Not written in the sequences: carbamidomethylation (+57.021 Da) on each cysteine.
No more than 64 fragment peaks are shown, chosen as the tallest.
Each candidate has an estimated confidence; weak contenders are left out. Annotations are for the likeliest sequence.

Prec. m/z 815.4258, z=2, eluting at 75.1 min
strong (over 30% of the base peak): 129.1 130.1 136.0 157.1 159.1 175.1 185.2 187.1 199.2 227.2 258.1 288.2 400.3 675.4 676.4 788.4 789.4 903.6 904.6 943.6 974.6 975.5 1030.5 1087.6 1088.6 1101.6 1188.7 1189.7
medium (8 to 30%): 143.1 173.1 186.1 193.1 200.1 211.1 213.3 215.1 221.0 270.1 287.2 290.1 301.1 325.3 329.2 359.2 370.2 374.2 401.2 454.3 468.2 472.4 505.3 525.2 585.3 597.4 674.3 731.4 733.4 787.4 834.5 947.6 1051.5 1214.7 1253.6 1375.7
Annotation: 157.1 [a2 or y1-H2O] | 175.1 [y1] | 185.2 [b2] | 290.1 [y2] | 400.3 [y3-H2O] | 505.3 [y4] | 525.2 [b6-H2O] | 675.4 [y6] | 676.4 [y6 M+1] | 788.4 [y7] | 789.4 [y7 M+1] | 903.6 [y8] | 904.6 [y8 M+1] | 974.6 [y9] | 975.5 [y9 M+1] | 1087.6 [y10] | 1188.7 [y11] | 1189.7 [y11 M+1]
Proposed peptide: IAAGETLADLGLSQDR, almost certain
Molecular formula: C68H116N20O26
Calculated mass: 1628.8370 Da
Intensity explained: 43%
Protein: Pyruvate carboxylase (pca, I7G857)
Species: Mycolicibacterium smegmatis
Precursor neutral mass: 1628.837 Da

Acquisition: The biological source of the sample is Mycolicibacterium smegmatis. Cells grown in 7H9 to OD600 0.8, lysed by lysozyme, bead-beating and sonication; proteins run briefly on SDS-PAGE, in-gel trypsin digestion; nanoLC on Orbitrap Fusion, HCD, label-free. The sample: material: whole cells; medium: Middlebrook 7H9; time: mid-exponential phase (OD600 0.8); genotype: wild type. The protease used was trypsin. Which instrument? Orbitrap Fusion. Fragment m/z values are accurate only to about 0.5.